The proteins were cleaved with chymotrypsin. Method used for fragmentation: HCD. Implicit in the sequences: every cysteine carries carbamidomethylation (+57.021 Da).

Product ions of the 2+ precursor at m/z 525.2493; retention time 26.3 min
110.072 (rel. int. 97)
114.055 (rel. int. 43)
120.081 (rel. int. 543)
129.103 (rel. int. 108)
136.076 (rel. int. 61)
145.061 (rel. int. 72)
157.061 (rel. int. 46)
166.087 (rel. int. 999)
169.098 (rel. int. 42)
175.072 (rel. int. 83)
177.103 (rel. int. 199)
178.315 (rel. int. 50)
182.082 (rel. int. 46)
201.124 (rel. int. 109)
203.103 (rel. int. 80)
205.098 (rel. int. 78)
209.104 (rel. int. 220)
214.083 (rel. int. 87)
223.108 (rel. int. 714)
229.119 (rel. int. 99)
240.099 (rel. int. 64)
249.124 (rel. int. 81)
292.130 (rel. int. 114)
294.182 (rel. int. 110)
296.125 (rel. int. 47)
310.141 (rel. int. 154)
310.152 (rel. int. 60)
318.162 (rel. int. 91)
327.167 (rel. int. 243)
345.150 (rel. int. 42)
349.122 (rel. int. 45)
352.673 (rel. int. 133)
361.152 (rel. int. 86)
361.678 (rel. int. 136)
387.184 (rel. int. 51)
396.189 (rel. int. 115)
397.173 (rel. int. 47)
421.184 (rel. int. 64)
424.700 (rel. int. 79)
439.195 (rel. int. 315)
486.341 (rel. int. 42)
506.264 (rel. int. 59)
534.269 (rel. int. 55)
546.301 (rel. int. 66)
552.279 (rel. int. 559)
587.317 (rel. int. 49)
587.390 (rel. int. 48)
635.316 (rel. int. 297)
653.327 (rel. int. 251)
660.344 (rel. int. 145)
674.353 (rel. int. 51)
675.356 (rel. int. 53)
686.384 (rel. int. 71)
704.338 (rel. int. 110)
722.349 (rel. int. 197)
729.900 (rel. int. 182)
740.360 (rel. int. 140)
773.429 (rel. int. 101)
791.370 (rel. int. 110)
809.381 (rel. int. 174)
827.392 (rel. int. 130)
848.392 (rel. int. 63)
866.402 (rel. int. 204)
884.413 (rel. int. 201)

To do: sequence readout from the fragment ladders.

Given a precursor m/z of 525.2493 and a charge of 2+, the neutral mass equals 1048.484 Da.

For the y series, read from the C-terminus and start from water plus a proton (19.018):
y1 166.087: +147.069 = F
y2 223.108: +57.021 = G
y3 310.141: +87.033 = S
y4 397.173: +87.032 = S
Subtracting the last y ion from MH+: 652.32 = a gap, not read here

The b-ion series, read from the N-terminus, with a start of 1.007 (one proton):
b2 209.104: +208.097 = perhaps A + H (order unknown)
b3 310.152: +101.048 = T
b4 439.195: +129.043 = E
b5 552.279: +113.084 = L/I
b6 653.327: +101.048 = T
b7 740.360: +87.033 = S
b8 827.392: +87.032 = S
b9 884.413: +57.021 = G
Delta mass, final b ion to full peptide (MH+ minus water): 147.07 = F

So far the sequence reads {208.097}TELTSSGF, with masses in place of the unread parts. L stands for leucine or isoleucine, which have the same mass.

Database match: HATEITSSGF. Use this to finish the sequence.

208.097 = HA (calculated 208.096)
The peptide's calculated mass is 1048.483 Da.

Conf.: 0.99
Peak labels: 110.072 is imm(H) | 120.081 is imm(F) | 145.061 is int. SG | 157.061 is int. SS-H2O | 166.087 is y1 | 175.072 is int. SS | 205.098 is y2-H2O | 209.104 is b2 | 223.108 is y2 | 292.130 is y3-H2O | 310.141 is y3 | 310.152 is b3 | 318.162 is b6-H2O++ | 327.167 is b6++ | 361.678 is b7-H2O++ | 397.173 is y4 | 421.184 is b4-H2O | 439.195 is b4 | 534.269 is b5-H2O | 552.279 is b5 | 635.316 is b6-H2O | 653.327 is b6 | 722.349 is b7-H2O | 740.360 is b7 | 809.381 is b8-H2O | 827.392 is b8 | 866.402 is b9-H2O | 884.413 is b9